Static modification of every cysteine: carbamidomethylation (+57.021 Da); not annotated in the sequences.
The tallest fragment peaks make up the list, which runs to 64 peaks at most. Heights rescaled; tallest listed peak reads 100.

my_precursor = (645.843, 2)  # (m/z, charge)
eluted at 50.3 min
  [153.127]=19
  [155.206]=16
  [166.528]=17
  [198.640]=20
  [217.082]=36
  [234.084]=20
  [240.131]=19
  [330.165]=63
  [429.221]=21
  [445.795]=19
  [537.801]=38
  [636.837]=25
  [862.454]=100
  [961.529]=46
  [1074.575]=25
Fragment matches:
| m/z | ion |
|---|---|
| 217.082 | b2 |
| 330.165 | b3 |
| 537.801 | y9++ |
| 636.837 | precursor-H2O++ |
| 862.454 | y7 |
| 961.529 | y8 |
Top candidate: TDLVSKEELEK [90%]
Formula: C55H95N13O22 | Theoretical neutral mass: 1289.6715 Da | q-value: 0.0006 | Source protein: Cobalamin synthesis related protein CobW (cobW, O66539) | Position in protein: 148-158 | Species: Aquifex aeolicus | Observed mass: 1289.671 Da | Stretches of unproven order: T1-D2, S5-K11

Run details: Taxon: Aquifex aeolicus. The sample: strain: VF5; material: cells; medium: SME mineral medium with H2/CO2 and thiosulfate; time: late exponential phase; extract: soluble fraction. Proteins were subjected to digestion with trypsin. The mass spectrometer used was Q Exactive, with HCD as the fragmentation method.